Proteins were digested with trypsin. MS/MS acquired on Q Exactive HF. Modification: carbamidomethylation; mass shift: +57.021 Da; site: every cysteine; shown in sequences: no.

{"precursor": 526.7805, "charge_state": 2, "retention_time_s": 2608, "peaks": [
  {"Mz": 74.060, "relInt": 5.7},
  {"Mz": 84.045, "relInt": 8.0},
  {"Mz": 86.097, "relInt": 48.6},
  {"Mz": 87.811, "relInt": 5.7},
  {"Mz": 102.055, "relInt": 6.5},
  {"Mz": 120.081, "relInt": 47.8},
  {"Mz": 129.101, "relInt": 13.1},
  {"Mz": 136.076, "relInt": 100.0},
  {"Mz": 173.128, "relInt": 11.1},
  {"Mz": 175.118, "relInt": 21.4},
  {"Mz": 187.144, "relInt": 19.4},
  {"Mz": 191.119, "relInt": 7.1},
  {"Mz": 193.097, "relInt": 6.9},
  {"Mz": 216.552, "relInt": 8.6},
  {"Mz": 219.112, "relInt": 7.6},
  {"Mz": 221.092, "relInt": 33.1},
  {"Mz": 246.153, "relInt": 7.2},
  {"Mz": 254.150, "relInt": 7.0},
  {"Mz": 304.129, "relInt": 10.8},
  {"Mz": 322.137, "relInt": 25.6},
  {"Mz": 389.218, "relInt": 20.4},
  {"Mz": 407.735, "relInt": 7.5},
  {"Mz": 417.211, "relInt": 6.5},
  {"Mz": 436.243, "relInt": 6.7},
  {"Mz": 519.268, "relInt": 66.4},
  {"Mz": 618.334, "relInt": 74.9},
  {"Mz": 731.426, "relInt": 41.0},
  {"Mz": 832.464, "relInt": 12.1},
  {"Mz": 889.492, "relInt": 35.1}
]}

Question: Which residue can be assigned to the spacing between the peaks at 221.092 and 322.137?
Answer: It works out to 101.045, which fits threonine (T) (residue mass 101.048).

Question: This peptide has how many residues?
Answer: Residue count: 9.

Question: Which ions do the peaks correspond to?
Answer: y1 +R at 175.12; y2 +A at 246.15; y4 +SW at 519.27; y5 +V at 618.33; y6 +L at 731.43; y7 +T at 832.46; y8 +G at 889.49; b2 +YG at 221.09; b3 +T at 322.14; y7-H2O 2+ at 407.74; y8-H2O 2+ at 436.24; b3-H2O at 304.13; b4-H2O at 417.21; a2 at 193.10; T immonium at 74.06; L/I immonium at 86.10; Y immonium at 136.08

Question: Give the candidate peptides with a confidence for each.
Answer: YGTLVSWAR
Chance of being right: 99%

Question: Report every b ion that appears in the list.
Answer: b2 and b3.

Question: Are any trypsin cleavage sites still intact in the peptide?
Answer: There are none.

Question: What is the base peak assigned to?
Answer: Ion: Y immonium. m/z: 136.076. Corresponds to the immonium ion of tyrosine.